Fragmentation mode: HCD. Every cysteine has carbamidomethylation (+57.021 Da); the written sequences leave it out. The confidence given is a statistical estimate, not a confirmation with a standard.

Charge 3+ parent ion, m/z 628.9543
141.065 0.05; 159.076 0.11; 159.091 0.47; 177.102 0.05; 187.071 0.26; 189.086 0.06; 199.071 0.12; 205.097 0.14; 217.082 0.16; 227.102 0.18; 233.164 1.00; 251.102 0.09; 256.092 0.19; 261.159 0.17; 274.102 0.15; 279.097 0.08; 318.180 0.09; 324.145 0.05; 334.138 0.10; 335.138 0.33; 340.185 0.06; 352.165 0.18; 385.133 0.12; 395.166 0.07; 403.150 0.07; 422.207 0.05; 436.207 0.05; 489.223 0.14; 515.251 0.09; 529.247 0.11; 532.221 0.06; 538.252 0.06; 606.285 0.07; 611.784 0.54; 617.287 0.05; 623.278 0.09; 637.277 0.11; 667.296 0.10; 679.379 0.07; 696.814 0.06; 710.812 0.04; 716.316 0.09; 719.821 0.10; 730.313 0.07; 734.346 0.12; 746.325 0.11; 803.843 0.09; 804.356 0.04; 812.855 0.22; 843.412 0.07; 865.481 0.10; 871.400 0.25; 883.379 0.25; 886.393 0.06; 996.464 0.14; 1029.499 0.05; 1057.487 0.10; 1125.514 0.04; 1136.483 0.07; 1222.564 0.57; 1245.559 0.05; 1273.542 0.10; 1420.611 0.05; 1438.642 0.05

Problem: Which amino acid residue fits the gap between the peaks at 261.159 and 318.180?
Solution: Gap of 57.021 observed, consistent with residue mass 57.021 for glycine (G).

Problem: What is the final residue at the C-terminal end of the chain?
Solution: Phenylalanine, F.

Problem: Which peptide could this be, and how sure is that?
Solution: IFGESEPEIHEQHWF
Conf.: near certain, 99%

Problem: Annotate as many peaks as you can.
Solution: {"352.165": "y2", "489.223": "y3", "617.287": "y4", "746.325": "y5", "883.379": "y6", "996.464": "y7", "1125.514": "y8", "1222.564": "y9", "611.784": "y9++", "1438.642": "y11", "719.821": "y11++", "812.855": "y13++", "886.393": "y14++", "261.159": "b2", "318.180": "b3", "667.296": "y10-H2O++", "1420.611": "y11-H2O", "710.812": "y11-H2O++", "803.843": "y13-H2O++", "233.164": "a2", "623.278": "prec-NH3+++", "159.076": "internal-GE-CO", "177.102": "internal-FG-CO", "187.071": "internal-GE", "189.086": "internal-ES-CO", "199.071": "internal-ES-H2O", "205.097": "internal-FG", "217.082": "internal-ES", "227.102": "internal-EP", "256.092": "internal-GES-H2O", "274.102": "internal-GES", "324.145": "internal-HW", "334.138": "internal-FGE", "340.185": "internal-PEI", "395.166": "internal-HEQ", "532.221": "internal-HEQH", "606.285": "internal-PEIHE", "734.346": "internal-PEIHEQ", "159.091": "imm W"}

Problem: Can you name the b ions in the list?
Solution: b2 and b3.

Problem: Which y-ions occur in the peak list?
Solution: y2, y3, y4, y5, y6, y7, y8, y9, y11, y13 and y14.

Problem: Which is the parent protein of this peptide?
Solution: C-type mannose receptor 2 (MRC2, Q9UBG0), residues 730 to 744.